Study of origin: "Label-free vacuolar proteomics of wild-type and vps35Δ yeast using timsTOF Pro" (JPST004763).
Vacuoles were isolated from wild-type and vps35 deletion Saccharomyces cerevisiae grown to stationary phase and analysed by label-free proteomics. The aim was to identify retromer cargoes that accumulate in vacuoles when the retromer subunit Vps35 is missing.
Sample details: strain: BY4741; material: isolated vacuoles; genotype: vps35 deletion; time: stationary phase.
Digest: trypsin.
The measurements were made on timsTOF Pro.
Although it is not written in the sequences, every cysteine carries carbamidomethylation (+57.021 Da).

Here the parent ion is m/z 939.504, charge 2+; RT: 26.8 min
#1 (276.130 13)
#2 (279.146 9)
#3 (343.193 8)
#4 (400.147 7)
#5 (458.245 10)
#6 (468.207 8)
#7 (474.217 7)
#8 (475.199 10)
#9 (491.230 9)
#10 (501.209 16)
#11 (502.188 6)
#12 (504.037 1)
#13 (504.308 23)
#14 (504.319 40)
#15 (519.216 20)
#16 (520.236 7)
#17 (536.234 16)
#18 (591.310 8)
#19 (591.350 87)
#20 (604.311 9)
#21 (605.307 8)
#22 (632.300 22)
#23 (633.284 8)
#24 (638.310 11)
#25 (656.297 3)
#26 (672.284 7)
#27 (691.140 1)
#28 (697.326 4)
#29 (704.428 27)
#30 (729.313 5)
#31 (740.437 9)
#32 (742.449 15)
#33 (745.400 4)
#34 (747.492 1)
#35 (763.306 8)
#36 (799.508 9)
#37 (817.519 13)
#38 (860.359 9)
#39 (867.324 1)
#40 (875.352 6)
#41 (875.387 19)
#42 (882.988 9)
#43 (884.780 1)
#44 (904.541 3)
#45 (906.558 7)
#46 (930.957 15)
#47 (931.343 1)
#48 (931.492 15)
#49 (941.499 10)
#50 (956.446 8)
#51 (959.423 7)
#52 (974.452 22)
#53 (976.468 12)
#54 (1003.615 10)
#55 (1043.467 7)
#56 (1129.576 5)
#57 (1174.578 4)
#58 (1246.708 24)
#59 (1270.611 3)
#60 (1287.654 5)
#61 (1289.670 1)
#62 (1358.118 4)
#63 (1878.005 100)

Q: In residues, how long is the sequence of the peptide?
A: Residue count: 17.

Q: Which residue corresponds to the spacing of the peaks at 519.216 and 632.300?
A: The gap is 113.084, which matches leucine or isoleucine (L/I), residue mass 113.084.

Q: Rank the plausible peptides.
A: GGFQELDQVSLLSPFLK - almost certain

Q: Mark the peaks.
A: 504.319 is y4, 591.350 is y5, 704.428 is y6, 817.519 is y7, 904.541 is y8, 1003.615 is y9, 1246.708 is y11, 519.216 is b5, 632.300 is b6, 875.387 is b8, 974.452 is b9, 1174.578 is b11, 1287.654 is b12, 799.508 is y7-H2O, 501.209 is b5-H2O, 502.188 is b5-NH3, 729.313 is b7-H2O, 956.446 is b9-H2O, 1043.467 is b10-H2O, 1270.611 is b12-NH3, 604.311 is a6, 1878.005 is prec

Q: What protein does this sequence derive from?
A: 2-hydroxyacyl-CoA lyase (PXP1, P39994), residues 109 to 125.

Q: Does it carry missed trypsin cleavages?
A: No missed cleavages.